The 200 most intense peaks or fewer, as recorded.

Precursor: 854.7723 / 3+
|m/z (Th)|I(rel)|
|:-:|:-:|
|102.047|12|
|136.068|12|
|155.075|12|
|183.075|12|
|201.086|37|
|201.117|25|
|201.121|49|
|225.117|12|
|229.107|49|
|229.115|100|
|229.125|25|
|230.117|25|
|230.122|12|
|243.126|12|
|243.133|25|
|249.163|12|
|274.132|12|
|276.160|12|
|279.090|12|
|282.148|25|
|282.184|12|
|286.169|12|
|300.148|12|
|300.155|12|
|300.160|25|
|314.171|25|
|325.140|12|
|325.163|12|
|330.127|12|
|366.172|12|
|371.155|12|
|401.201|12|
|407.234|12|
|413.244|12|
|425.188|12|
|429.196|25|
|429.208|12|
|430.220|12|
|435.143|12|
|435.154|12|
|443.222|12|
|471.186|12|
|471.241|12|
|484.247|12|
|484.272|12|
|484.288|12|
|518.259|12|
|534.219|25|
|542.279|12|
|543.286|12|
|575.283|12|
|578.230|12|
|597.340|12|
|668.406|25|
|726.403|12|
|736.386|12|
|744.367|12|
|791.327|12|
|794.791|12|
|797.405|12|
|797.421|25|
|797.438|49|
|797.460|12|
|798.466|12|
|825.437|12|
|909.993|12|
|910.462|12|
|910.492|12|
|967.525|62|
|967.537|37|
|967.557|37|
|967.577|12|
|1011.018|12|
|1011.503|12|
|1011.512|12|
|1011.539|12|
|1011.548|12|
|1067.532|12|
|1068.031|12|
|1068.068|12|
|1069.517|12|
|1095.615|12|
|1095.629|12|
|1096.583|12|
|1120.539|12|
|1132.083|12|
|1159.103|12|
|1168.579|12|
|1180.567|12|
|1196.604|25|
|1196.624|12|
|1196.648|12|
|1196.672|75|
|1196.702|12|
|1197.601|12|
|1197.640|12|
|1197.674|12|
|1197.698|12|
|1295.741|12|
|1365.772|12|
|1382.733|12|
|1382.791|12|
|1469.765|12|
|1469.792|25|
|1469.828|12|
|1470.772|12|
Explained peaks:
  276.160 y2 +TR
  484.272 y4 +AH
  597.340 y5 +L
  797.421 y7 +EA
  967.537 y9 +GI
  1196.648 y11 +TQ
  1382.733 y13 +SV
  1469.765 y14 +S
  1011.018 y19²⁺
  1067.532 y20²⁺ +L
  1132.083 y21²⁺ +E
  229.115 b2 +VE
  300.155 b3 +A
  429.196 b4 +E
  542.279 b5 +L
  282.148 b3-H2O
  201.121 a2
  401.201 a4
  314.171 internal AEL
  330.127 internal EAE
  230.117 b2 isotope
  230.122 b2 isotope
  1011.512 y19²⁺ isotope
  1068.031 y20²⁺ isotope
  1470.772 y14 isotope
Putative IDs:
1) VEAELSDYSVSSVTQGIEALAHTR (highly likely)
Elemental formula: C109H176N30O41; Calculated mass: 2561.2609 Da; Intensity explained: 28%; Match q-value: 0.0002; Organism: Chlamydomonas reinhardtii; Observed mass: 2561.295 Da; Stretches of unproven order: V1-E2, S6-V10, S12-V13, T14-Q15, G16-I17, E18-A19, A21-H22, T23-R24

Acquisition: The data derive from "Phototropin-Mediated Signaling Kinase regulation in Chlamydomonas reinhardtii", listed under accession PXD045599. The sample under study is from Chlamydomonas reinhardtii. Proteolytic enzyme: trypsin. Acquired on TripleTOF 5600.